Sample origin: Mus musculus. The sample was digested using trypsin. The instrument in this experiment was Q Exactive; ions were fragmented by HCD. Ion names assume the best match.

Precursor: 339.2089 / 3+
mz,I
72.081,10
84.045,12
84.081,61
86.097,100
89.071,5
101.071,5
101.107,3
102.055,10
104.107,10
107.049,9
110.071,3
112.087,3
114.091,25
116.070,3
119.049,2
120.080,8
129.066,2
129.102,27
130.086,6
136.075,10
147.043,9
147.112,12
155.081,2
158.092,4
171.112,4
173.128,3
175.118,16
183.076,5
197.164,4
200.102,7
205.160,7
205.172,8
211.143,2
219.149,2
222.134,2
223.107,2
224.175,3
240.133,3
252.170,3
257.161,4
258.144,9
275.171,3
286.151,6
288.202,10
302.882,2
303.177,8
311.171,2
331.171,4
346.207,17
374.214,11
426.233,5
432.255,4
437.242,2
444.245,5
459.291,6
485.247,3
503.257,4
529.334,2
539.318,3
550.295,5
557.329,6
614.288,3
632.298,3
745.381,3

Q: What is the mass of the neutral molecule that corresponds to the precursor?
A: Subtract 1.00728 from the m/z and multiply the result by 3: 1014.605 Da.

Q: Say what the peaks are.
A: 147.11 = y1 | 275.17 = y2 | 346.21 = y3 | 459.29 = y4 | 444.25 = b4 | 557.33 = b5 | 129.10 = y1-H2O | 130.09 = y1-NH3 | 257.16 = y2-H2O | 258.14 = y2-NH3 | 211.14 = b2-NH3 | 426.23 = b4-H2O | 539.32 = b5-H2O | 101.11 = a1 | 529.33 = a5 | 72.08 = immonium V | 84.05 = immonium E-H2O | 84.08 = immonium K-NH3 | 86.10 = immonium L/I | 101.07 = immonium Q | 102.06 = immonium E

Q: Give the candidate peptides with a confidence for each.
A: KVESLIAQK (firm, 99%)

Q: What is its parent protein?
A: Laminin subunit beta-1 (Lamb1, P02469), residues 1700 to 1708.

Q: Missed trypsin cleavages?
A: 1 (after K1).